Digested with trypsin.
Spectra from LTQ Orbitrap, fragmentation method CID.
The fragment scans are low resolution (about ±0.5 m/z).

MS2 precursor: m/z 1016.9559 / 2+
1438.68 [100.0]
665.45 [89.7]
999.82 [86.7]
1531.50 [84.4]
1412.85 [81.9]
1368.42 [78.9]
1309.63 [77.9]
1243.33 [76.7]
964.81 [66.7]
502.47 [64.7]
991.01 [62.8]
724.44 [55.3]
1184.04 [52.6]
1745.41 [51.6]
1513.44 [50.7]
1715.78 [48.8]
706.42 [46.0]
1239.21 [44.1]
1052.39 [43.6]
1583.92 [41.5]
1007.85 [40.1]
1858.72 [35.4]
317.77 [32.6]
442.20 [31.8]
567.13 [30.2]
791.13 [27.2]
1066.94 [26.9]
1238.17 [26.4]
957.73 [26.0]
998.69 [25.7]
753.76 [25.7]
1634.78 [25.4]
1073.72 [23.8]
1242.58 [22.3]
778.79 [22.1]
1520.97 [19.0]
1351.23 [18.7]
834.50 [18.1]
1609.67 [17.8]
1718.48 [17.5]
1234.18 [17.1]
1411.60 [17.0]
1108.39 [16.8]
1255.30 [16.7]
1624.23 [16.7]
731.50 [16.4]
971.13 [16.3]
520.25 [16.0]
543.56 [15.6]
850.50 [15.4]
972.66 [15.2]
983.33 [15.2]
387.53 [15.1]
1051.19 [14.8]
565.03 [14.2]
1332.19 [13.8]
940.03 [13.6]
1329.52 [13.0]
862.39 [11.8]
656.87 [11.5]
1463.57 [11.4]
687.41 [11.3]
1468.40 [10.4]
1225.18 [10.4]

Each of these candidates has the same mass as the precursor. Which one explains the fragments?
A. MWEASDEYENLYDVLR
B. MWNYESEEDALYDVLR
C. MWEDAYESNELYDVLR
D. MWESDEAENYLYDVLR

Candidate B, MWNYESEEDALYDVLR. For the b and y ions, the match counts are 12 for A, 17 for B, 12 for C and 11 for D.

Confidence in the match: 0.99
Fragment matches: y4 (502.47) | y5 (665.45) | b5 (724.44) | y8 (964.81) | precursor-H2O(2+) (1007.85) | b8-NH3 (1052.39) | b10 (1255.30) | y11 (1309.63) | b11 (1368.42) | y12 (1438.68) | b12 (1531.50) | y14 (1715.78) | b15 (1858.72)